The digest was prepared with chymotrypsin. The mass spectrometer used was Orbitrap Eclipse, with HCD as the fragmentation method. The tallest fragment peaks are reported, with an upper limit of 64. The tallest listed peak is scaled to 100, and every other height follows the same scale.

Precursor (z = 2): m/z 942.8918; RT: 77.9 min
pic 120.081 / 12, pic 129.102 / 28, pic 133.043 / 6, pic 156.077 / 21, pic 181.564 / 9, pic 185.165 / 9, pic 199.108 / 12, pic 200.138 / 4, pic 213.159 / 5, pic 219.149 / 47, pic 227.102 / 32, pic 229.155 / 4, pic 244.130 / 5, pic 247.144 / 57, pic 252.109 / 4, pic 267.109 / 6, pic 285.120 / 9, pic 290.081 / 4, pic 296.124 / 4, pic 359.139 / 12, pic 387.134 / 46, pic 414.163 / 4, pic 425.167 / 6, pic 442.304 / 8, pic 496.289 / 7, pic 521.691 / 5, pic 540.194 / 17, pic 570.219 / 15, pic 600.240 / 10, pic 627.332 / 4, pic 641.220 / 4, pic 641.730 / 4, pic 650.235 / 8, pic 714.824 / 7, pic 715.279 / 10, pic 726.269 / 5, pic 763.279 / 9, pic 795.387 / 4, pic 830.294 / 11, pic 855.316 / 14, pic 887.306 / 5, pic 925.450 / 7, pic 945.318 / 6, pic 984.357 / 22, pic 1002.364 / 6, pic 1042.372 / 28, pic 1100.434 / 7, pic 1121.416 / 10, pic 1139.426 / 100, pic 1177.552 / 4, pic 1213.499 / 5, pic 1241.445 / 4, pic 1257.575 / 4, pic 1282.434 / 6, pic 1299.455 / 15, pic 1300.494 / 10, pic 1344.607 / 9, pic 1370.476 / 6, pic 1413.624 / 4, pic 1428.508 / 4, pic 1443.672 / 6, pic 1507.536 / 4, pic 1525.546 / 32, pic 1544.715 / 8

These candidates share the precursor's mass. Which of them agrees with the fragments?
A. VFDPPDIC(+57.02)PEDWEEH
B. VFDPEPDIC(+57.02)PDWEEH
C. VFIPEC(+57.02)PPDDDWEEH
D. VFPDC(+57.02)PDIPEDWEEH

VFIPEC(+57.02)PPDDDWEEH, option C.

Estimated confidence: very strong
Explained peaks:
  120.081 imm(F)
  133.043 imm(C(cam))
  156.077 y1
  199.108 PE-CO internal
  219.149 a2
  227.102 PE internal
  247.144 b2
  267.109 y2-H2O
  285.120 y2
  290.081 EC(+57.02) internal
  387.134 PEC(+57.02) internal
  414.163 y3
  425.167 PPDD internal
  521.691 y8(2+)
  540.194 PPDDD internal
  570.219 y9(2+)
  600.240 y4
  641.220 y10-H2O(2+)
  650.235 y10(2+)
  726.269 PPDDDW internal
  763.279 y12(2+)
  830.294 y6
  945.318 y7
  1042.372 y8
  1121.416 y9-H2O
  1139.426 y9
  1299.455 y10
  1428.508 y11
  1507.536 y12-H2O
  1525.546 y12